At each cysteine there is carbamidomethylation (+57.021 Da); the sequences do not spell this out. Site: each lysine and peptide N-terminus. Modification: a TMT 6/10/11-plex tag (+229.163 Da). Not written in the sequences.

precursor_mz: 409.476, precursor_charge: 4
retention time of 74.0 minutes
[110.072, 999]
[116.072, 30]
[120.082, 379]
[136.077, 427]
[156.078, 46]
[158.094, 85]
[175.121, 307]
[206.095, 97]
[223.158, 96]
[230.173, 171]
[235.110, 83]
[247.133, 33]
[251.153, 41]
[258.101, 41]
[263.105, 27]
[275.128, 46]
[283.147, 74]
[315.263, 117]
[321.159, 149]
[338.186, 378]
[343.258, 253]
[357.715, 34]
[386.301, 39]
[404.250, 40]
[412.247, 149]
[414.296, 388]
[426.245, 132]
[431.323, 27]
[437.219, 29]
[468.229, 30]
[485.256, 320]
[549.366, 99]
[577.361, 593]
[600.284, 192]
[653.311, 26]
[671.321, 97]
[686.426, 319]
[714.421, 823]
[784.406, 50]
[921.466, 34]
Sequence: IAYHHIADFYR
Certainty: 99%
Modifications: only the fixed ones
Molecular formula: C75[13C]4H112N19[15N]O18
Theoretical neutral mass: 1633.8568 Da
Backbone bonds with an ion: 10 of 10
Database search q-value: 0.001
From protein: RNA polymerase, sigma-24 subunit, ECF subfamily (Dhaf_2838, B8FXE3)
Taxon: Desulfitobacterium hafniense
Annotation:
[110.072, 999] (imm H)
[116.072, 30] (unassigned)
[120.082, 379] (imm F)
[136.077, 427] (imm Y)
[156.078, 46] (unassigned)
[158.094, 85] (y1-NH3)
[175.121, 307] (y1)
[206.095, 97] (unassigned)
[223.158, 96] (HI-CO internal)
[230.173, 171] (cleaved tag)
[235.110, 83] (AY internal)
[247.133, 33] (HH-CO internal)
[251.153, 41] (HI internal)
[258.101, 41] (unassigned)
[263.105, 27] (DF internal)
[275.128, 46] (HH internal)
[283.147, 74] (unassigned)
[315.263, 117] (a1)
[321.159, 149] (y2-NH3)
[338.186, 378] (y2)
[343.258, 253] (b1)
[357.715, 34] (b4^2+)
[386.301, 39] (a2)
[404.250, 40] (unassigned)
[412.247, 149] (unassigned)
[414.296, 388] (b2)
[426.245, 132] (b5^2+)
[431.323, 27] (unassigned)
[437.219, 29] (HIAD internal)
[468.229, 30] (y3-NH3)
[485.256, 320] (y3)
[549.366, 99] (a3)
[577.361, 593] (b3)
[600.284, 192] (y4)
[653.311, 26] (y5-H2O)
[671.321, 97] (y5)
[686.426, 319] (a4)
[714.421, 823] (b4)
[784.406, 50] (y6)
[921.466, 34] (y7)

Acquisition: The sample originates from Desulfitobacterium hafniense DCB-2. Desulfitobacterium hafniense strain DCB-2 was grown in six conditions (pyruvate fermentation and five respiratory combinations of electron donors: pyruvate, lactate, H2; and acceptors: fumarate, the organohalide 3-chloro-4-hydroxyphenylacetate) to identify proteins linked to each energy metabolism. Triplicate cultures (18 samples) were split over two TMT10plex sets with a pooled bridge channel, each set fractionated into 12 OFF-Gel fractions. Sample conditions: strain: DCB-2; material: cells; extract: OFF-Gel peptide fraction; fraction: 10. The peptides come from proteins digested with trypsin. How were the spectra acquired? On Orbitrap Fusion Lumos, using HCD.